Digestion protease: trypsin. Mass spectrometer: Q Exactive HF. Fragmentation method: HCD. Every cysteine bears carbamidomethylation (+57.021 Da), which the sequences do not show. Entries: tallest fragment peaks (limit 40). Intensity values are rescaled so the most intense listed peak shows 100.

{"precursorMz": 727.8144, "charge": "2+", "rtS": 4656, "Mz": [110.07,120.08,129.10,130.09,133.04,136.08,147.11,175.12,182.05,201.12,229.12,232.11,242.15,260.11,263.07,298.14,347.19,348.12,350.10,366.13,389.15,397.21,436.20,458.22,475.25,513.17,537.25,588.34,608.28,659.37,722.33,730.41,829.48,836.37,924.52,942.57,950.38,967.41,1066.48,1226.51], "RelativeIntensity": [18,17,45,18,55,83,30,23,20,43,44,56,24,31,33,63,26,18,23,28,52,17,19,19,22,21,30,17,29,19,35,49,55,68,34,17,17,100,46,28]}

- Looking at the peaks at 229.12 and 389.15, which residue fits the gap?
  The gap comes to 160.03. The residue that fits is cysteine (C) with carbamidomethylation, residue mass 160.03.

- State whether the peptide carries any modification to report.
  None.

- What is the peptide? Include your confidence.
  {"VECVMNNATCTR": "99%"}

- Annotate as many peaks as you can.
  m/z 175.12: y1
m/z 436.20: y3
m/z 537.25: y4
m/z 608.28: y5
m/z 722.33: y6
m/z 836.37: y7
m/z 967.41: y8
m/z 1066.48: y9
m/z 1226.51: y10
m/z 229.12: b2
m/z 389.15: b3
m/z 950.38: y8-NH3
m/z 201.12: a2
m/z 133.04: imm(C(cam))

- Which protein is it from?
  Fatty acid-binding protein 5 (Fabp5, Q05816), residues 118 to 129.

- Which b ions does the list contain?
  b2 and b3.